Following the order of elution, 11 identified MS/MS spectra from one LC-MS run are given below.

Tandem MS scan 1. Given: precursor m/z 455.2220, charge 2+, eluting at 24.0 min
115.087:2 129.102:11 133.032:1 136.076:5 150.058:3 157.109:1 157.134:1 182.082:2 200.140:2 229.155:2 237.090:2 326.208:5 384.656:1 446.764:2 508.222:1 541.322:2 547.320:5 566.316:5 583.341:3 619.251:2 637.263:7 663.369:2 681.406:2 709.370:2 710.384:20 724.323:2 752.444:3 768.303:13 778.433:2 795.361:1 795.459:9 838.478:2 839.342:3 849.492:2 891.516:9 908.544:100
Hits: {"GKVTDTASM": "90%"}
Peak labels:
150.058 y1
237.090 y2
724.323 y7

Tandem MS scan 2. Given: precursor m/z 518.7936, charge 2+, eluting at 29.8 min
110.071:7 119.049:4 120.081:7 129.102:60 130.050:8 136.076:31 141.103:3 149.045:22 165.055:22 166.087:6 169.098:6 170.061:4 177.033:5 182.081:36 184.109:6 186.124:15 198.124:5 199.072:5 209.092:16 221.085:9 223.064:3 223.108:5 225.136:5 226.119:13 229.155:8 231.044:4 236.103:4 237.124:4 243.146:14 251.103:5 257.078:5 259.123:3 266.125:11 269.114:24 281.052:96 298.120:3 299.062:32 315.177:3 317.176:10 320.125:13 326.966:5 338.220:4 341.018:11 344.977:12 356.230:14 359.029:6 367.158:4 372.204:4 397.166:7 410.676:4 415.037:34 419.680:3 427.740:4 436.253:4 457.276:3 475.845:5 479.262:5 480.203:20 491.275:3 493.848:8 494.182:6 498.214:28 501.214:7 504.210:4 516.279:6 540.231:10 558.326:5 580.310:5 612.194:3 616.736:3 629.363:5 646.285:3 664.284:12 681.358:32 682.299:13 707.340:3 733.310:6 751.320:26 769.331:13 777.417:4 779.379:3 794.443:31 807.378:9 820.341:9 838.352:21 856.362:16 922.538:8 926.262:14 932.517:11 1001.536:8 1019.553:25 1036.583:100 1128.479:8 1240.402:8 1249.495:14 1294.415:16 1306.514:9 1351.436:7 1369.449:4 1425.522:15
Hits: {"NKITTKNAF": "90%"}
Peak labels:
120.081 imm(F)
166.087 y1
225.136 b2-H2O
226.119 b2-NH3
237.124 y2
243.146 b2
338.220 b3-H2O
356.230 b3
427.740 b8-NH3++
436.253 b8++
457.276 b4
479.262 y4
558.326 b5
580.310 y5
681.358 y6
777.417 y7-NH3
794.443 y7
922.538 y8
1036.583 parent
Apparently also in the isolation window: HQMTPSSSY [z=2] - y1 182.081, b2 266.125, y2 269.114, b3 397.166, b4 498.214, y5 540.231, b6 682.299, b7 769.331, b8 856.362

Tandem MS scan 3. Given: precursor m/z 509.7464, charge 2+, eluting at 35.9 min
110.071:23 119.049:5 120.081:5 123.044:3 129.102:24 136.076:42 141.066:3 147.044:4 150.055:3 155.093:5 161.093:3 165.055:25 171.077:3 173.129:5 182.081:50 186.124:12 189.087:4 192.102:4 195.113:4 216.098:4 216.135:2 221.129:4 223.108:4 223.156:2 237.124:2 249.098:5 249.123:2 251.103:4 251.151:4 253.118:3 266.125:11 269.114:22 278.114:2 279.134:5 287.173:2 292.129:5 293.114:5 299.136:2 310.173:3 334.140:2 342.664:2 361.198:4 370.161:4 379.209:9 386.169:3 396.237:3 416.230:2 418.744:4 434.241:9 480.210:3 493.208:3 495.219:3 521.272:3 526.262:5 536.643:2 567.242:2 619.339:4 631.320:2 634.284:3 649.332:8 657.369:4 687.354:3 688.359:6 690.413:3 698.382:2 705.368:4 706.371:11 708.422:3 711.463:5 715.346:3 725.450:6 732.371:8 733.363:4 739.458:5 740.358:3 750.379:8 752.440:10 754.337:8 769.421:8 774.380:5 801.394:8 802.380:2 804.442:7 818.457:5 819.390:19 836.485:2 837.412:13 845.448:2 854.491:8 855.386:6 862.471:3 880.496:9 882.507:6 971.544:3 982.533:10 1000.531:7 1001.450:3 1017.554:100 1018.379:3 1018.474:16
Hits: {"GKTFSQTSY": "99%"}
Peak labels:
120.081 imm(F)
136.076 imm(Y)
182.081 y1
186.124 b2
251.103 y2-H2O
269.114 y2
287.173 b3
370.161 y3
416.230 b4-H2O
434.241 b4
480.210 y4-H2O
521.272 b5
567.242 y5-H2O
631.320 b6-H2O
649.332 b6
732.371 b7-H2O
750.379 b7
837.412 b8

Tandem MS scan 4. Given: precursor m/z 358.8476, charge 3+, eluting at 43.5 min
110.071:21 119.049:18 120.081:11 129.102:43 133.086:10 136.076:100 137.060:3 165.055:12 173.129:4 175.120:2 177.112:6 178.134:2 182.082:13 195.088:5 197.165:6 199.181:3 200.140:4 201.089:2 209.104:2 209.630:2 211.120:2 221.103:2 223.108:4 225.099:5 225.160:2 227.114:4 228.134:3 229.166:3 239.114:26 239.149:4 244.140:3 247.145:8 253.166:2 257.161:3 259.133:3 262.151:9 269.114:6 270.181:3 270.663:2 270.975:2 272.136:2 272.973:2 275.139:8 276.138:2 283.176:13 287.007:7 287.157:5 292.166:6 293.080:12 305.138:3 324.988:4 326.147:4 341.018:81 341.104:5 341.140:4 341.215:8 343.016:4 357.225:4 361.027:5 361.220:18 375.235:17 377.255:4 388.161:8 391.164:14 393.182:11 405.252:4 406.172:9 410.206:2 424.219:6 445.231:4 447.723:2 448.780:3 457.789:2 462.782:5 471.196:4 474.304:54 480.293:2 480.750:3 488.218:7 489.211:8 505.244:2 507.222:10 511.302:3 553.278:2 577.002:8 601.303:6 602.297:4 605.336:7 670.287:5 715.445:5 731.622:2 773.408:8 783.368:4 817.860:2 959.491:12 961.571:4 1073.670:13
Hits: {"YKLYTHSY": "99%"}
Peak labels:
110.071 imm(H)
136.076 imm(Y)
182.082 y1
269.114 y2
275.139 b2-NH3
292.166 b2
326.147 int(THS)
377.255 a3
388.161 y3-H2O
405.252 b3
406.172 y3
447.723 y7-NH3++
489.211 y4-H2O
507.222 y4
670.287 y5
783.368 y6

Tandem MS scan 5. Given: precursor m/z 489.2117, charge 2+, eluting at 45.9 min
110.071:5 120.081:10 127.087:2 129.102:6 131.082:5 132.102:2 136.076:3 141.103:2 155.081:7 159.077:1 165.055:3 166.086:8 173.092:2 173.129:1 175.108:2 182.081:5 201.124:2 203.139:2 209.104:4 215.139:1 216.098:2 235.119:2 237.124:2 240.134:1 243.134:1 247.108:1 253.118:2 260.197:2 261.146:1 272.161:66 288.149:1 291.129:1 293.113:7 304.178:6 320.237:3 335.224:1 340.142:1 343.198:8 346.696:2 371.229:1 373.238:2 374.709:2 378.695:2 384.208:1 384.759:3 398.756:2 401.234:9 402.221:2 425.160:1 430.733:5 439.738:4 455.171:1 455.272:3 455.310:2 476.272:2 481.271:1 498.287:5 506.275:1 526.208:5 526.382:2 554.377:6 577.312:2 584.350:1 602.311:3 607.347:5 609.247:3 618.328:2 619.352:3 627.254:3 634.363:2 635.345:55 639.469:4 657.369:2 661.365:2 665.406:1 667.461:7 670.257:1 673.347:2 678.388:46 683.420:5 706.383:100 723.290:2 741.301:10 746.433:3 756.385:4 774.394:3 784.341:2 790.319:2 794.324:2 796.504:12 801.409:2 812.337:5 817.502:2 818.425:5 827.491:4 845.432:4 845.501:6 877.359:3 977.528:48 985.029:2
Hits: {"AHMDATNAF": "90%"}
Peak labels:
110.071 imm(H)
120.081 imm(F)
166.086 y1
209.104 b2
237.124 y2
340.142 b3
455.171 b4
526.208 b5
609.247 b6-H2O
627.254 b6
723.290 b7-H2O
741.301 b7
784.341 a8
794.324 b8-H2O
812.337 b8
Apparently also in the isolation window: RMLPHAPGV [z=2] - y2 175.108, y3 272.161, b2 288.149, y4 343.198, b3 401.234, b4 498.287, y6 577.312, b5 635.345, b6 706.383

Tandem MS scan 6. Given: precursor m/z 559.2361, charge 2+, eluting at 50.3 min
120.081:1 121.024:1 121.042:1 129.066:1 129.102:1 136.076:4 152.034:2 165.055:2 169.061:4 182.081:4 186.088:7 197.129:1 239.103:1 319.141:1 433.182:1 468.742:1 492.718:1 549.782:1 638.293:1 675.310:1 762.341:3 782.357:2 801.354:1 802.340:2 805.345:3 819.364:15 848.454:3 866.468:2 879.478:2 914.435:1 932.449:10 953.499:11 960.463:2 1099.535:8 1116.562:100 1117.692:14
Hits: {"NKFDGENMY": "90%"}
Peak labels:
120.081 imm(F)
136.076 imm(Y)
182.081 y1
805.345 b7
Apparently also in the isolation window: GQIGSLENHY [z=2] - b2 186.088, y2 319.141, y3 433.182, y5 675.310, y6 762.341, y7 819.364, y8 932.449

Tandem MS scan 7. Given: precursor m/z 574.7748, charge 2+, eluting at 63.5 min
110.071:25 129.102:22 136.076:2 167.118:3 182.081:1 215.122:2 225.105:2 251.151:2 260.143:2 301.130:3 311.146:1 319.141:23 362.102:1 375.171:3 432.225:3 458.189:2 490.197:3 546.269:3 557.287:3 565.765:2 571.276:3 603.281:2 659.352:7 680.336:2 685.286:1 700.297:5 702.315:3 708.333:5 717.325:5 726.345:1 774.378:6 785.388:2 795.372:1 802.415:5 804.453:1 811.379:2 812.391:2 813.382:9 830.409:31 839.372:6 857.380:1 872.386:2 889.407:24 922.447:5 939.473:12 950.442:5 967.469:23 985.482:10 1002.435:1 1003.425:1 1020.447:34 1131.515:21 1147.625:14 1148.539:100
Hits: {"KMDDLNLHY": "99%"}
Peak labels:
110.071 imm(H)
136.076 imm(Y)
182.081 y1
251.151 int(LH)
260.143 b2
301.130 y2-H2O
319.141 y2
362.102 int(MDD)
375.171 b3
432.225 y3
458.189 int(DDLN)
490.197 b4
546.269 y4
565.765 parent-H2O++
603.281 b5
659.352 y5
700.297 b6-NH3
717.325 b6
774.378 y6
802.415 a7
812.391 b7-H2O
813.382 b7-NH3
830.409 b7
872.386 y7-NH3
889.407 y7
939.473 a8
950.442 b8-NH3
967.469 b8
1002.435 y8-H2O
1003.425 y8-NH3
1020.447 y8
1148.539 parent

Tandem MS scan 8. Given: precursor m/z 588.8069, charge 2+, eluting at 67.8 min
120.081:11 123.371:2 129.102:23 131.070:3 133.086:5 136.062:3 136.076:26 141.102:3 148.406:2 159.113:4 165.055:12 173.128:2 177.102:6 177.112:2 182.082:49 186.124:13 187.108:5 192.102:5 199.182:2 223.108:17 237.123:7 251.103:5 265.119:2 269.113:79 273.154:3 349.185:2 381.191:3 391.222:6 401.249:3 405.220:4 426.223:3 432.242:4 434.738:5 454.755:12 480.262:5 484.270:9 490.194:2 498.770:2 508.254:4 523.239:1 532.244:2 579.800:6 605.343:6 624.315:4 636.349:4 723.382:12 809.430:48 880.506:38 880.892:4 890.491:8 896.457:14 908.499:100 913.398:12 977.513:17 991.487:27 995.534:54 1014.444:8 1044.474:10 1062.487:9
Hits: {"GKSKGFGFVSY": "99%"}
Peak labels:
120.081 imm(F)
136.076 imm(Y)
159.113 int(VS-CO)
182.082 y1
186.124 b2
187.108 int(VS)
251.103 y2-H2O
269.113 y2
273.154 b3
401.249 b4
405.220 b8++
454.755 b9++
579.800 parent-H2O++
605.343 b6
809.430 b8
880.506 a9
890.491 b9-H2O
908.499 b9
977.513 b10-H2O
991.487 y9
995.534 b10

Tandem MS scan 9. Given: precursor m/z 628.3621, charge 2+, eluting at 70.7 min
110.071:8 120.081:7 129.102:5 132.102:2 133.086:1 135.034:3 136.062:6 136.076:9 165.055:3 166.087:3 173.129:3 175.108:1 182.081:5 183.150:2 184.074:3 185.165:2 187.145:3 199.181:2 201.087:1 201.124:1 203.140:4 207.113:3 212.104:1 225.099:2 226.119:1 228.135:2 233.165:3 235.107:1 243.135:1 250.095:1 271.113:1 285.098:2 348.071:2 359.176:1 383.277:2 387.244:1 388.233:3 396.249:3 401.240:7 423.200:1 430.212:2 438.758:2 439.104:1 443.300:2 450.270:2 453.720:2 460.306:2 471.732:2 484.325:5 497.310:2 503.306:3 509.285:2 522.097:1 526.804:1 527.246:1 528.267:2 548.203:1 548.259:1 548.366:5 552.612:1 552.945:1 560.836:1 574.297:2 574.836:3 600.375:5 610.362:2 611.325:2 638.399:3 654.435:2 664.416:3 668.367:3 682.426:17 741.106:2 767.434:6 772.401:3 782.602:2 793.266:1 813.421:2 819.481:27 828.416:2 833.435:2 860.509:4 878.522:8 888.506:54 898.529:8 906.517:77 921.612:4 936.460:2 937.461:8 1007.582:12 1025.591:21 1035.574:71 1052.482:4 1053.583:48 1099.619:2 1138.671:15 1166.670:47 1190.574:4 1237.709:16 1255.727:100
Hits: {"RLLTPTHSFLA": "99%"}
Peak labels:
110.071 imm(H)
120.081 imm(F)
203.140 y2
207.113 int(SF-CO)
225.099 int(HS)
235.107 int(SF)
383.277 b3
401.240 b7-H2O++
423.200 int(PTHS)
484.325 b4
574.297 y5
574.836 b10-H2O++
654.435 a6
664.416 b6-H2O
682.426 b6
772.401 y7
819.481 b7
878.522 a8
888.506 b8-H2O
906.517 b8
1025.591 a9
1035.574 b9-H2O
1053.583 b9
1099.619 y10
1138.671 a10
1166.670 b10

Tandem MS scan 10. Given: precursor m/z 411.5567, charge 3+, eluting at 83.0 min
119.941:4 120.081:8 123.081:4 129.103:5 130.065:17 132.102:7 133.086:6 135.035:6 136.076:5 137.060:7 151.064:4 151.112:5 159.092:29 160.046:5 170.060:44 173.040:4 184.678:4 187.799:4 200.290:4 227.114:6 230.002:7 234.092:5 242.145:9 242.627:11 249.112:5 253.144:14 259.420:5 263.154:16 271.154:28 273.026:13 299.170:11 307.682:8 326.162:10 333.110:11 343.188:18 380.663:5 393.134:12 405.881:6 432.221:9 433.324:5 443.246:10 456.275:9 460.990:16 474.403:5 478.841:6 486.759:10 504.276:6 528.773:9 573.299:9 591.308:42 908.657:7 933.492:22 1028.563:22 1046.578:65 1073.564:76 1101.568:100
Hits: {"WRIWSRSEL": "99%"}
Peak labels:
132.102 y1
159.092 imm(W)
326.162 b2-NH3
343.188 b2
405.881 parent-NH3+++
443.246 b6++
456.275 b3
486.759 b7++
504.276 y4
573.299 y5-H2O
591.308 y5
1028.563 y8-H2O
1046.578 y8
1073.564 a8
1101.568 b8

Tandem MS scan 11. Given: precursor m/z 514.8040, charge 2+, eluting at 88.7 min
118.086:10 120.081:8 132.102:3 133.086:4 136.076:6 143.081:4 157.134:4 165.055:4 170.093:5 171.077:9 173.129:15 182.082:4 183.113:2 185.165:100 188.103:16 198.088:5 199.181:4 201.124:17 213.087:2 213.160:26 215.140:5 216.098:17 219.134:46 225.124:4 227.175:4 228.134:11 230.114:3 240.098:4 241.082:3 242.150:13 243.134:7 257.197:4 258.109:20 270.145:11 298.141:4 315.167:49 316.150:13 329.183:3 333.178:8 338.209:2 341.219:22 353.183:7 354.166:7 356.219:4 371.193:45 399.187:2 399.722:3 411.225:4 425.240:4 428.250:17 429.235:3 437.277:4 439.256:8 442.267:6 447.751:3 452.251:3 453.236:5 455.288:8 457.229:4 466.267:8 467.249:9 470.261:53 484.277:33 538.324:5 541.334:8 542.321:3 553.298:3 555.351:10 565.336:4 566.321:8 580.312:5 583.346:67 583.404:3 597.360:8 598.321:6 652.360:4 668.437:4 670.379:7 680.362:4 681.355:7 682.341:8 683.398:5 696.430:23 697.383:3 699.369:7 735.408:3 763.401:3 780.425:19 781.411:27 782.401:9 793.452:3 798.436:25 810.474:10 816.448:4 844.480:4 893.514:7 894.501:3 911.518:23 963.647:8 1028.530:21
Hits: {"VIQELINTV": "99%"}
Peak labels:
118.086 y1
185.165 a2
188.103 int(NT-CO)
198.088 int(NT-H2O)
199.181 int(LI-CO)
201.124 y2-H2O
213.160 b2
215.140 int(EL-CO)
216.098 int(NT)
219.134 y2
225.124 int(EL-H2O)
227.175 int(LI)
228.134 int(IN)
230.114 int(QE-CO)
240.098 int(QE-H2O)
242.150 int(IQ)
243.134 int(EL)
258.109 int(QE)
315.167 y3-H2O
316.150 y3-NH3
329.183 int(INT)
333.178 y3
338.209 int(ELI-H2O)
341.219 b3
353.183 int(IQE-H2O)
356.219 int(ELI)
371.193 int(IQE)
428.250 y4-H2O
429.235 y4-NH3
442.267 a4
452.251 b4-H2O
453.236 b4-NH3
470.261 b4
484.277 int(IQEL)
541.334 y5-H2O
542.321 y5-NH3
555.351 a5
565.336 b5-H2O
566.321 b5-NH3
583.346 b5
668.437 a6
670.379 y6-H2O
696.430 b6
793.452 b7-NH3
798.436 y7-H2O
810.474 b7
816.448 y7
893.514 b8-H2O
894.501 b8-NH3
911.518 b8

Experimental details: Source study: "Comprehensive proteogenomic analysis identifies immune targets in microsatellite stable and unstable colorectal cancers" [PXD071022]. organism=Homo sapiens. Frozen tumour tissue was homogenised and lysed in CHAPS. MHC I complexes were immunoprecipitated with W6/32, eluted with acid and peptides desalted on C18 stage tips. Runs used a nanoLC Aurora 25 cm C18 column with a 106 min gradient on an Orbitrap Ascend in DDA mode. Conditions of this sample: material: primary tumor tissue (colon); clinical group: colorectal adenocarcinoma; extract: HLA class I peptides (W6/32 immunoprecipitation). The peptides were measured without protease digestion. The measurements were made on Orbitrap Ascend.